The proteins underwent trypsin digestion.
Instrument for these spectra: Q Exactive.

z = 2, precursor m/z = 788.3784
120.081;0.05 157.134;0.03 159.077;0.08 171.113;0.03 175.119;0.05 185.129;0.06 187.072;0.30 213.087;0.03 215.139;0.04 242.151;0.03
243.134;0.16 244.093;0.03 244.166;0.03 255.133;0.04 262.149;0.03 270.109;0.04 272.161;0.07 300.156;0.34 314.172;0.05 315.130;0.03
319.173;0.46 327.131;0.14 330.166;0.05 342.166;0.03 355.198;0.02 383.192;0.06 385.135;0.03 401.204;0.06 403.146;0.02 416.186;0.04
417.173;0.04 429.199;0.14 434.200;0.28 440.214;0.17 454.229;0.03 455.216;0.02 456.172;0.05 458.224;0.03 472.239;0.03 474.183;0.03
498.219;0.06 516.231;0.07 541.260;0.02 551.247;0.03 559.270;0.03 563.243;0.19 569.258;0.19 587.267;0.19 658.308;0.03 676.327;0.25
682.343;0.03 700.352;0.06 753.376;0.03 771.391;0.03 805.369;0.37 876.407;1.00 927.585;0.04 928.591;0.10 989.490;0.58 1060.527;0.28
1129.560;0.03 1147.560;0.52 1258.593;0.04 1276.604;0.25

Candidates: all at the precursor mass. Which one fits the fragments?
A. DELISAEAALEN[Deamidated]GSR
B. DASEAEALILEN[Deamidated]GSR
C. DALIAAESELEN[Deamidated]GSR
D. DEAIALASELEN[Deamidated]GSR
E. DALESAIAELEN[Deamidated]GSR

The answer is E, DALESAIAELEN[Deamidated]GSR. Matching b and y ions: 6 for A, 9 for B, 11 for C, 10 for D and 19 for E.

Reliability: 0.99
What each peak is: [(876.407, "y8"), (989.490, "y9"), (1147.560, "y11"), (319.173, "y3"), (805.369, "y7"), (300.156, "b3"), (187.072, "b2"), (434.200, "y4"), (1060.527, "y10"), (676.327, "y6"), (1276.604, "y12"), (563.243, "y5"), (587.267, "b6"), (569.258, "b6-H2O"), (243.134, "int. LE"), (429.199, "b4"), (159.077, "a2"), (272.161, "a3"), (516.231, "b5"), (700.352, "b7"), (498.219, "b5-H2O"), (185.129, "int. AL"), (401.204, "a4"), (314.172, "int. ALE"), (175.119, "y1"), (330.166, "int. LES"), (1258.593, "y12-H2O"), (416.186, "y4-H2O"), (215.139, "int. LE-CO"), (417.173, "y4-NH3"), (559.270, "a6"), (157.134, "int. AL-CO"), (771.391, "b8"), (682.343, "b7-H2O"), (1129.560, "y11-H2O"), (753.376, "b8-H2O"), (262.149, "y2")]